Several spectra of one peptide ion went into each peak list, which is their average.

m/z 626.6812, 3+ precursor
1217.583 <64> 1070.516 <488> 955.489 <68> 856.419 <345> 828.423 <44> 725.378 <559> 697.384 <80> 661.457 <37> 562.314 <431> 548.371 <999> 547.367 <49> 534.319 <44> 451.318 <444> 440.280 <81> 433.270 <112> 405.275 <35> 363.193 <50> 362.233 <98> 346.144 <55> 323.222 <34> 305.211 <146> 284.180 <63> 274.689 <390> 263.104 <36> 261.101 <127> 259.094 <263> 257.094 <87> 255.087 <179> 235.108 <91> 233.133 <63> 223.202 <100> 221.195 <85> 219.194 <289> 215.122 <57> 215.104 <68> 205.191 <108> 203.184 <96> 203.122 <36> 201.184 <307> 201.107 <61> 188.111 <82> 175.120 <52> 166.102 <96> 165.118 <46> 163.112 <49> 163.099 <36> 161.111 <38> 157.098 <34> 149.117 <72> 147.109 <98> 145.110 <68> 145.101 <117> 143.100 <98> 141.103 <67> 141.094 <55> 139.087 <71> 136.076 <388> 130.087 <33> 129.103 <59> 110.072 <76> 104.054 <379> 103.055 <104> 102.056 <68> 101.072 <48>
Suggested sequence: [iTRAQ8plex]-GAEYMVDFLPK[iTRAQ8plex] (99%)
Intensity explained: 61% | Backbone bonds with an ion: 10 of 10 | Protein: Nitrogen regulatory protein P-II 1 (glnB, P0A9Z1) | Position in protein: 48-58 | Protein's organism: Escherichia coli | Order not shown by the fragments: none
Matched peaks:
1217.583 <64>(b(8)) 1070.516 <488>(b(7)) 955.489 <68>(b(6)) 856.419 <345>(b(5)) 828.423 <44>(a(5)) 725.378 <559>(b(4)) 697.384 <80>(a(4)) 661.457 <37>(y(3)) 562.314 <431>(b(3)) 548.371 <999>(y(2)) 547.367 <49>(?) 534.319 <44>(a(3)) 451.318 <444>(y(1)) 440.280 <81>(?) 433.270 <112>(b(2)) 405.275 <35>(a(2)) 363.193 <50>(?) 362.233 <98>(b(1)) 346.144 <55>(internal MVD) 323.222 <34>(?) 305.211 <146>(cleaved tag) 284.180 <63>(?) 274.689 <390>(y(2)++) 263.104 <36>(internal DF) 261.101 <127>(?) 259.094 <263>(?) 257.094 <87>(?) 255.087 <179>(?) 235.108 <91>(internal DF-CO) 233.133 <63>(?) 223.202 <100>(?) 221.195 <85>(?) 219.194 <289>(?) 215.122 <57>(?) 215.104 <68>(internal VD) 205.191 <108>(?) 203.184 <96>(?) 203.122 <36>(?) 201.184 <307>(?) 201.107 <61>(?) 188.111 <82>(?) 175.120 <52>(?) 166.102 <96>(?) 165.118 <46>(?) 163.112 <49>(?) 163.099 <36>(?) 161.111 <38>(?) 157.098 <34>(?) 149.117 <72>(?) 147.109 <98>(?) 145.110 <68>(?) 145.101 <117>(?) 143.100 <98>(?) 141.103 <67>(?) 141.094 <55>(?) 139.087 <71>(?) 136.076 <388>(imm(Y)) 130.087 <33>(?) 129.103 <59>(?) 110.072 <76>(?) 104.054 <379>(imm(M)) 103.055 <104>(?) 102.056 <68>(imm(E)) 101.072 <48>(?)

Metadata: This one is from Escherichia coli. MS2 fragmentation method: HCD.